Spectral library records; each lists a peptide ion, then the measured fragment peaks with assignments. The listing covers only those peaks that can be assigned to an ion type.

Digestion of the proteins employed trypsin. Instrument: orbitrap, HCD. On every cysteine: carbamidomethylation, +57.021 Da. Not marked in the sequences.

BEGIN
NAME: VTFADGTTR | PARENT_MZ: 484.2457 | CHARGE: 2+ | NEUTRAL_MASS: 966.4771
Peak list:
  120.08=58 imm. F
  173.13=52 a_2
  201.12=32 b_2
  434.23=56 y_4
  549.26=49 y_5
  620.30=63 y_6
  767.37=100 y_7
END
Conf.: high